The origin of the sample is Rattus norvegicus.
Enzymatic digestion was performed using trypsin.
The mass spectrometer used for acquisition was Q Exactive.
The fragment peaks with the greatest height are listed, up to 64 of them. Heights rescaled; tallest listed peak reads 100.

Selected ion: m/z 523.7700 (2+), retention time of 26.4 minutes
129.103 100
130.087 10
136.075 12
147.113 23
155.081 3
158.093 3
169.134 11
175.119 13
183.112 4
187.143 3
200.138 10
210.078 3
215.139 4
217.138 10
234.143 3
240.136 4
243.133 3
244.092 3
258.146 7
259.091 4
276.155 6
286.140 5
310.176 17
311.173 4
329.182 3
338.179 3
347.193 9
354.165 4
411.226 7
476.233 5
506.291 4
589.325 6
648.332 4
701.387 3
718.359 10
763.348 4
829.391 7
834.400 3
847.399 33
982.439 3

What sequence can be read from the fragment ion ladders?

The neutral mass calculated from the precursor m/z 523.7700 and charge 2+ is 1045.525 Da.

y ions in order from the C-terminus, measured from water plus a proton (19.018):
y1 147.113: +128.095 = K
y2 276.155: +129.042 = E
y3 347.193: +71.038 = A
y4 476.233: +129.040 = E
y5 589.325: +113.092 = L/I
y6 718.359: +129.034 = E
y7 847.399: +129.040 = E
Delta mass, final y ion to intact peptide (MH+): 199.13 = tentatively A + K, order unknown

The b series goes from the N-terminus, and its starting value is a proton (1.007):
b2 200.138: +199.131 = tentatively A + K, order unknown
b3 329.182: +129.044 = E

Together the steps give (199.131 Da)EELEAEK, with each open stretch written as its mass. L = Leu or Ile.

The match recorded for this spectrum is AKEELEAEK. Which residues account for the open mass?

199.131 = AK (calculated 199.132)
Its calculated mass is 1045.529 Da, and the precursor gives 1045.525.

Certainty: almost certain
Ion assignments:
  147.113 y1
  276.155 y2
  347.193 y3
  476.233 y4
  589.325 y5
  718.359 y6
  847.399 y7
  200.138 b2
  329.182 b3
  129.103 y1-H2O
  130.087 y1-NH3
  258.146 y2-H2O
  829.391 y7-H2O
  183.112 b2-NH3
  311.173 b3-H2O